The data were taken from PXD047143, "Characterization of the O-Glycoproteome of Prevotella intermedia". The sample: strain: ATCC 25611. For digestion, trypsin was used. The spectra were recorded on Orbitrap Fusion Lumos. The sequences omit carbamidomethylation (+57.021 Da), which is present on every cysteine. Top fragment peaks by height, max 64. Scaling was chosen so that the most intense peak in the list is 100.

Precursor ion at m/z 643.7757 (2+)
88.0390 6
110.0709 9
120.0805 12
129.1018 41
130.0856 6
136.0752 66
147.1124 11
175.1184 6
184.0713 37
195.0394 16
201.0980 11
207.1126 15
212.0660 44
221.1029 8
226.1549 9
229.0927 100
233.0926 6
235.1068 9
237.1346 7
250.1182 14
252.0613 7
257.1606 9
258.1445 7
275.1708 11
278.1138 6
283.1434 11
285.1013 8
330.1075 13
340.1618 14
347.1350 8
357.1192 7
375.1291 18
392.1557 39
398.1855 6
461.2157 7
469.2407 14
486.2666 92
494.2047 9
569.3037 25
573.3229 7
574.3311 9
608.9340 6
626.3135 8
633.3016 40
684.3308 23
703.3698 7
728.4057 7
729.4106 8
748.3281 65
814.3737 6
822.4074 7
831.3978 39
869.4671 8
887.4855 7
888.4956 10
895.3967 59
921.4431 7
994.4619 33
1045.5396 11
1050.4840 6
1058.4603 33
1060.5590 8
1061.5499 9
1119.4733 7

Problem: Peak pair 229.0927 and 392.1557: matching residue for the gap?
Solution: The gap comes to 163.0630. The residue that fits is tyrosine (Y), residue mass 163.0633.

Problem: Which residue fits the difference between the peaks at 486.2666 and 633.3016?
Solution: Gap: 147.0350 | Match: methionine (M) with oxidation | Residue mass: 147.0354

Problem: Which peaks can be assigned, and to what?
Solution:
88.0390: immonium D
120.0805: immonium F
129.1018: y1-18
130.0856: y1-17
136.0752: immonium Y
147.1124: y1
201.0980: a2
212.0660: b2-17
229.0927: b2
250.1182: internal NY-28
257.1606: y2-18
258.1445: y2-17
275.1708: y2
278.1138: internal NY
340.1618: internal PNQ
375.1291: b3-17
392.1557: b3
469.2407: y4-17
486.2666: y4
569.3037: y5-64
633.3016: y5
684.3308: y6-64
748.3281: y6
831.3978: y7-64
895.3967: y7
994.4619: y8-64
1058.4603: y8

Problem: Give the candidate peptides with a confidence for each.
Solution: {"NNYFDM(ox)PNQK": "almost certain"}

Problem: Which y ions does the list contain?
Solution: y1, y2, y4, y5, y6, y7 and y8.

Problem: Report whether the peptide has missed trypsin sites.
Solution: None.